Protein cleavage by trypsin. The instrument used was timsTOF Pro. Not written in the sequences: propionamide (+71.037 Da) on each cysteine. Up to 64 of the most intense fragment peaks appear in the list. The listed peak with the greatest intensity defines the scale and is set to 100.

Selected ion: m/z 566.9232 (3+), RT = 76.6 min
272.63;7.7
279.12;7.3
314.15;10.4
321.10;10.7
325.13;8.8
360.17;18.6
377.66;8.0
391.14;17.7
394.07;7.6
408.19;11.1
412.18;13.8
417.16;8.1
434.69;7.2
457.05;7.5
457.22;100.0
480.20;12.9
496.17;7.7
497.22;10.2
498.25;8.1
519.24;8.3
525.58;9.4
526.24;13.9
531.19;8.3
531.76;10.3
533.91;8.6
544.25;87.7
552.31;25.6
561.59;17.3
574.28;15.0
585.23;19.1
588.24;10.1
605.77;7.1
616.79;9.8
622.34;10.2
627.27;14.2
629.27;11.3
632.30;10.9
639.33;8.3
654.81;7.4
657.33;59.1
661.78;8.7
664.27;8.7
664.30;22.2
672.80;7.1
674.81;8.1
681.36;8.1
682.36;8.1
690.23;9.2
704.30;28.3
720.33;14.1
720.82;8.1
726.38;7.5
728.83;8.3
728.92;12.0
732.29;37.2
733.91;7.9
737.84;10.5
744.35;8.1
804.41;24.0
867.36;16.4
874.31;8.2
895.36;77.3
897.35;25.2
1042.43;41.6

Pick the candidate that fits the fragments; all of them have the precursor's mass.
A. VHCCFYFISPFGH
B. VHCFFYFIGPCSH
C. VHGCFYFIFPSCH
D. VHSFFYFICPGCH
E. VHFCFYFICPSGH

Answer: A
Ion matches (b and y): 10 for A, 3 for B, 1 for C, 0 for D and 1 for E.

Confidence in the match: 0.99
Peak assignments: 272.63 = y(5)^2+, 360.17 = y(3), 457.22 = y(4), 496.17 = internal CCF, 526.24 = y(5)-H2O, 544.25 = y(5), 585.23 = b(4), 639.33 = y(6)-H2O, 657.33 = y(6), 704.30 = a(5), 732.29 = b(5), 804.41 = y(7), 867.36 = a(6), 895.36 = b(6), 1042.43 = b(7)